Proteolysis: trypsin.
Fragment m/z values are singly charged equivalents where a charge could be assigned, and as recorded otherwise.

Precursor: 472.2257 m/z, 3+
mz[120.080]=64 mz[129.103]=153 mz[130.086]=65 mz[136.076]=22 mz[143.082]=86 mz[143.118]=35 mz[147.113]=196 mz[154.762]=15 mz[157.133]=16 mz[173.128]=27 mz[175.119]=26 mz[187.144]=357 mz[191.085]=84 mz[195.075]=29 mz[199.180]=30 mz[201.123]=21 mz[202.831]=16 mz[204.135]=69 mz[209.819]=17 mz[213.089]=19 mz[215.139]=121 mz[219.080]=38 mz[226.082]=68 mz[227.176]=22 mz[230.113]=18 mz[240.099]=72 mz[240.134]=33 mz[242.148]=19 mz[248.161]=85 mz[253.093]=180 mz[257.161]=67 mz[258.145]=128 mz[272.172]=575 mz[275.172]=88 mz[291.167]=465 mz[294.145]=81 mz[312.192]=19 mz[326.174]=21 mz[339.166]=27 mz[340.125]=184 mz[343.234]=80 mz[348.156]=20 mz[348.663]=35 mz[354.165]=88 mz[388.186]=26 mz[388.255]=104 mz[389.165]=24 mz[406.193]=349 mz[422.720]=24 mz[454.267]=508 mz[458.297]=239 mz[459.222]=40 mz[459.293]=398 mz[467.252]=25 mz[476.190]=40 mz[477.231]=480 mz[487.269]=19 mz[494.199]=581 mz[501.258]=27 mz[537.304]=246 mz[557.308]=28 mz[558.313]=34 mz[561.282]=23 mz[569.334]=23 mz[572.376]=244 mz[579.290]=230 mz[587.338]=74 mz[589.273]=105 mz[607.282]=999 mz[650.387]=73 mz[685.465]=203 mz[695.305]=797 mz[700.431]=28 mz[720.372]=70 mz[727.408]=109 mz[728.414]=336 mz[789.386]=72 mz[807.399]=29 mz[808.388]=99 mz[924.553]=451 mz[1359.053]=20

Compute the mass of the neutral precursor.
The calculation (m/z − 1.00728) × 3 returns 1413.655 Da.

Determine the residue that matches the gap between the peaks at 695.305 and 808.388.
The spacing of 113.083 matches leucine or isoleucine (L/I), whose residue mass is 113.084.

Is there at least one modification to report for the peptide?
The answer is yes: deamidation on N11.

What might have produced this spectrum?
HDSPGLLSMAN(+0.98)SGK
Match probability: 0.99
Lower-ranked matches: -

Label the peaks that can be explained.
ion	m/z
y1-18	129.10
y1-17	130.09
y1	147.11
internal LS-28	173.13
internal SM-28	191.09
internal LL-28	199.18
internal LS	201.12
y2	204.14
internal SM	219.08
internal LL	227.18
y5-18^2+	230.11
b2	253.09
y3	291.17
b3	340.13
y7^2+	348.16
y4-18	388.19
y4-17	389.17
y4	406.19
y5-18	459.22
b5-18	476.19
y5	477.23
b5	494.20
a6	579.29
b6-18	589.27
b6	607.28
y7	695.31
b7	720.37
b8-18	789.39
b8	807.40
y8	808.39

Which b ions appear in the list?
b2, b3, b5, b6, b7 and b8.

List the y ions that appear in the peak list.
y1, y2, y3, y4, y5, y7 and y8.